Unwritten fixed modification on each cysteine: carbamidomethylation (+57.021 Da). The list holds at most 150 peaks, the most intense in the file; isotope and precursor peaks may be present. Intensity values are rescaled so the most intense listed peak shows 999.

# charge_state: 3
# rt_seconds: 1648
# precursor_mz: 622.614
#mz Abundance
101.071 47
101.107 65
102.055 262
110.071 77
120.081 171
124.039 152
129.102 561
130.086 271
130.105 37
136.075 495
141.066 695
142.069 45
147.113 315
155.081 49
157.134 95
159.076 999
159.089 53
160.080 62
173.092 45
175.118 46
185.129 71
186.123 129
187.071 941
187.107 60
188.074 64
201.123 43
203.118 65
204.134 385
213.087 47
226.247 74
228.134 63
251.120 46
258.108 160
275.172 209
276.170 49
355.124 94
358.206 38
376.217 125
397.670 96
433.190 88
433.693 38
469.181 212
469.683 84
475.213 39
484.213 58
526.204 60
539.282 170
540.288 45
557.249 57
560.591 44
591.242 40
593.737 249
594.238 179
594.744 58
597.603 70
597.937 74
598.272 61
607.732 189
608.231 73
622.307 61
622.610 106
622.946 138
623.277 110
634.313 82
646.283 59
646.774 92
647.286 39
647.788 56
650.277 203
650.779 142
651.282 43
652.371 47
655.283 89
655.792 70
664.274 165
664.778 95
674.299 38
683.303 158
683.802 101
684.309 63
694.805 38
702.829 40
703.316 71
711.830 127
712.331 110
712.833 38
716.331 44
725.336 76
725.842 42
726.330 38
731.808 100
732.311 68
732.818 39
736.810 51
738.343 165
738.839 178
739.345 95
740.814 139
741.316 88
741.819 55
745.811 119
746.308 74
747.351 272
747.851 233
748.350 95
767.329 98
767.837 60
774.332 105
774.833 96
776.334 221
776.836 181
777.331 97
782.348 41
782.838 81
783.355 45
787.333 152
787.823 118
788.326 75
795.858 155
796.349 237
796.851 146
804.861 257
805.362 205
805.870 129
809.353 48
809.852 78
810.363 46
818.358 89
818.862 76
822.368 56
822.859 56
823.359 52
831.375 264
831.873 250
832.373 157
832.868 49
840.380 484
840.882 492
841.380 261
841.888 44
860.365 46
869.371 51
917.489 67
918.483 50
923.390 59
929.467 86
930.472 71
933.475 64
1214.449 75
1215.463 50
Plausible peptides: {"GEADALNLDGGYIYTAGK with a potassium ion in place of a proton (+37.956 Da) (unlocalised)": 0.90}
Measured neutral mass: 1864.820 Da
Labelled peaks: imm(K) (101.107), imm(E) (102.055), y1-H2O (129.102), y1-NH3 (130.086), y1-H2O M+1 (130.105), imm(Y) (136.075), y1 (147.113), internal TA-H2O (155.081), internal AL-CO (157.134), a2 (159.076), a2 M+1 (160.080), internal TA (173.092), internal AL (185.129), y2-H2O (186.123), b2 (187.071), y2-NH3 (187.107), b2 M+1 (188.074), y2 (204.134), internal LN (228.134), b3 (258.108), y3 (275.172), b4-H2O (355.124), y4-H2O (358.206), y4 (376.217), y5 (539.282), y5 M+1 (540.288), b6 (557.249), y16^3 (560.591), parent^3 (622.610), parent^3 M+1 (622.946), parent^3 M+2 (623.277), y12-H2O^2 (646.283), y12-NH3^2 (646.774), y6 (652.371), y12^2 (655.283), y13-H2O^2 (702.829), y13-NH3^2 (703.316), y13^2 (711.830), y13^2 M+1 (712.331), y13^2 M+2 (712.833), y14-H2O^2 (738.343), y14-NH3^2 (738.839), y14-NH3^2 M+1 (739.345), y14^2 (747.351), y14^2 M+1 (747.851), y14^2 M+2 (748.350), y15-H2O^2 (795.858), y15-NH3^2 (796.349), y15-NH3^2 M+1 (796.851), y15^2 (804.861), y15^2 M+1 (805.362), y15^2 M+2 (805.870), y16-H2O^2 (831.375), y16-H2O^2 M+1 (831.873), y16-H2O^2 M+2 (832.373), y16-H2O^2 M+3 (832.868), y16^2 (840.380), y16^2 M+1 (840.882), y16^2 M+2 (841.380), y16^2 M+3 (841.888), y9 (929.467), y9 M+1 (930.472), b12 (1214.449), b12 M+1 (1215.463)

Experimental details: The enzyme used for digestion was trypsin. The peptides were measured on Orbitrap Exploris 480.